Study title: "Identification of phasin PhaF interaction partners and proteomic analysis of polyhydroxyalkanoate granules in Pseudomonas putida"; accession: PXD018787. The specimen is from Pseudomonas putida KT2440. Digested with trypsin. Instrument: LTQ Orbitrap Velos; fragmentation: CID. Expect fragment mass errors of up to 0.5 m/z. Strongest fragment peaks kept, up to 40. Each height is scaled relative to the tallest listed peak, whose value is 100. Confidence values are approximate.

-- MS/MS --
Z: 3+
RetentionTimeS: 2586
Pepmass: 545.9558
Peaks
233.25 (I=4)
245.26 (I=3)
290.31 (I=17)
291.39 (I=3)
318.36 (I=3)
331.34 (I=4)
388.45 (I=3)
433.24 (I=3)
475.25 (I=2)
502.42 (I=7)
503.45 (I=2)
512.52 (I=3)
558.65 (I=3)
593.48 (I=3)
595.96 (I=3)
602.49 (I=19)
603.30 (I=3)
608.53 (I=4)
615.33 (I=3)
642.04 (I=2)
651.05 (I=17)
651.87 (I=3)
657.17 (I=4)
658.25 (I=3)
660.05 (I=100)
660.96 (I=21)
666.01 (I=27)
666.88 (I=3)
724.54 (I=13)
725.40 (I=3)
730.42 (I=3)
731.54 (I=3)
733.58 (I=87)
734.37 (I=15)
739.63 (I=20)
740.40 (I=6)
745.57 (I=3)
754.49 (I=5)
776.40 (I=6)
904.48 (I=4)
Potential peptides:
1) [+57.0215]-LFDSLVKDGEKAEK | high
Monoisotopic mass: 1634.8516 Da
Share of listed intensity explained: 63%
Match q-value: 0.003
From protein: Polyhydroxyalkanoate granule-associated protein GA2 (PP_5007, Q88D21)
Position in protein: 43-56
Order not fixed by the main ion series: S4-V6, D8-E10, K11-E13
Peak labels:
m/z 660.05: y12(2+)
m/z 733.58: y13(2+)
m/z 602.49: y11(2+)
m/z 651.05: y12-18(2+)
m/z 290.31: a2
m/z 724.54: y13-18(2+)
m/z 776.40: y7
m/z 904.48: y8
m/z 433.24: b3
m/z 745.57: b13(2+)
m/z 615.33: b5-18
m/z 318.36: b2
m/z 475.25: y4